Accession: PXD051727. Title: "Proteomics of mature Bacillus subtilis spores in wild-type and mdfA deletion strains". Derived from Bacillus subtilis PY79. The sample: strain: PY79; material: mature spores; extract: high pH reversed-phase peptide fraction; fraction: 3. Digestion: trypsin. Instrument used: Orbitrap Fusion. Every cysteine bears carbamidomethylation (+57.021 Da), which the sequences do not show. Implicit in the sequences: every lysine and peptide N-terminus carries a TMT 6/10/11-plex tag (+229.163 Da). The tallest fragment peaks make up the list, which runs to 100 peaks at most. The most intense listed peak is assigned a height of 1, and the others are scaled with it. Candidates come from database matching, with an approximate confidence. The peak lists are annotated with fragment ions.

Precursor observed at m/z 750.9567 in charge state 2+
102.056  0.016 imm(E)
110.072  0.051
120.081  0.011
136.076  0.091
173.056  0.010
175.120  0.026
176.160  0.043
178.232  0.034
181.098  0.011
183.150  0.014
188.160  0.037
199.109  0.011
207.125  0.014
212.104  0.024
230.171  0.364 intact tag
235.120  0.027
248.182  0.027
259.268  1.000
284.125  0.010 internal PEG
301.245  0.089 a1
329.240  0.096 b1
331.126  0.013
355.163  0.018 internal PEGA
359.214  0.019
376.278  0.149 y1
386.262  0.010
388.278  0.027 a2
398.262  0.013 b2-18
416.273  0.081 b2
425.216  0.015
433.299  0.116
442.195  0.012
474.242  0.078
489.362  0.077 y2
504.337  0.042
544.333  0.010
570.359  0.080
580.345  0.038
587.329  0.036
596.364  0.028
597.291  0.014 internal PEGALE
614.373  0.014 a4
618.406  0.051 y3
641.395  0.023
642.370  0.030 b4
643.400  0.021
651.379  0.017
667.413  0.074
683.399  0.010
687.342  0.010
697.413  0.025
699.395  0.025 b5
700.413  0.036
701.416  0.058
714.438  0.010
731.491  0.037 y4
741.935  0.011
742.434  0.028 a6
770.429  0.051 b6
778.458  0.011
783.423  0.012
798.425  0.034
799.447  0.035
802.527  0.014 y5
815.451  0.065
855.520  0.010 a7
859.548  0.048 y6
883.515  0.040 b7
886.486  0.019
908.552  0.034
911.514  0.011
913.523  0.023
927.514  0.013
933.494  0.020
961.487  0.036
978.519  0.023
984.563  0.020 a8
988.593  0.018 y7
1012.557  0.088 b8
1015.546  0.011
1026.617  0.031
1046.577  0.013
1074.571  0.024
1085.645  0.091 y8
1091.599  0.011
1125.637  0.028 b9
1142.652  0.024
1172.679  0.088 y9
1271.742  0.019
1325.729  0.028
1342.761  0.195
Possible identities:
1) VSPEGALELK: 0.99
Theoretical neutral mass: 1499.8965 Da
Matched intensity: 36%
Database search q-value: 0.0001
Species: Bacillus subtilis
Measured neutral mass: 1499.899 Da
Residues the ladder does not order: none
Probable second peptide in the scan: EDIIPNVNISR [z=2] - 175.12 (y1), 474.24 (b2), 587.33 (b3), 700.41 (b4), 799.45 (y7), 911.51 (b6)